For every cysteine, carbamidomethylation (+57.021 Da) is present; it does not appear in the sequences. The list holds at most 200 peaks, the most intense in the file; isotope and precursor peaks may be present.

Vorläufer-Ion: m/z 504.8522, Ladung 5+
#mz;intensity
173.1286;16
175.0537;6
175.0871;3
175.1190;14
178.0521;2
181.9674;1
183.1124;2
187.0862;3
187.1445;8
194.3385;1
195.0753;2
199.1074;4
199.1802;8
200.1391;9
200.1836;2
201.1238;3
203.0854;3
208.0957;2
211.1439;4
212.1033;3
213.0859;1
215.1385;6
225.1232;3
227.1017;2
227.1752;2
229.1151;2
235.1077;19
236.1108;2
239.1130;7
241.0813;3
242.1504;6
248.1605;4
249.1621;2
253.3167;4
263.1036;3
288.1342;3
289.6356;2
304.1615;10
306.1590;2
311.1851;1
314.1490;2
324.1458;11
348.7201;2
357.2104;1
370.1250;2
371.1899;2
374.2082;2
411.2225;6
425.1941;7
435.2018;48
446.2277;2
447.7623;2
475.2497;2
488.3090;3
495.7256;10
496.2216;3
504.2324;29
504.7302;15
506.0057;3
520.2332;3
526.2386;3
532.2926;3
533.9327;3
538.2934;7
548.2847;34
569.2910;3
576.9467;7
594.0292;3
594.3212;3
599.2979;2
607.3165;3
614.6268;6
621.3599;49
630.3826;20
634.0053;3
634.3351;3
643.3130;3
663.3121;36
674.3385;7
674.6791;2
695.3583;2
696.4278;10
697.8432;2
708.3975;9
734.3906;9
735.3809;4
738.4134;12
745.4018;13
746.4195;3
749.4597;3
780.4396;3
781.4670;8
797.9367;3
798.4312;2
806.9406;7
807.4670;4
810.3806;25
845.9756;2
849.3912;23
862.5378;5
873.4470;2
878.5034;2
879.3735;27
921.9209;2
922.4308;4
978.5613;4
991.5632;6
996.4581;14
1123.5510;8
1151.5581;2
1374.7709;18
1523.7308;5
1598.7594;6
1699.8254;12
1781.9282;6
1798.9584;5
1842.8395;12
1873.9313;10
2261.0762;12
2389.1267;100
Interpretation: LQEEFKEQHLNKFWDIMER
Probability: 99%
Calculated mass: 2519.2267 Da; Bond coverage: 11 of 18; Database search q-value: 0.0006; Protein match: glutathione transferase (NEMVEDRAFT_v1g236609, A7RT47); Location: 119-137; Taxon: Nematostella vectensis; Neutral mass: 2519.225 Da; Residues the ladder does not order: L1-Q2, K6-K12
Matched peaks: 175.1190 -> y1, 304.1615 -> y2, 435.2018 -> y3, 548.2847 -> y4, 663.3121 -> y5, 849.3912 -> y6, 996.4581 -> y7, 1873.9313 -> y14, 674.3385 -> y15³⁺, 242.1504 -> b2, 371.1899 -> b3, 2261.0762 -> y17-H2O, 2389.1267 -> y18-H2O, 225.1232 -> b2-NH3, 674.6791 -> y15³⁺ iso1

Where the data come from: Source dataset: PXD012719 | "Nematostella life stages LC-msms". The specimen is from Nematostella vectensis. Digested with trypsin. Which instrument? Q Exactive. Fragment m/z values are singly charged equivalents where a charge could be assigned, and as recorded otherwise.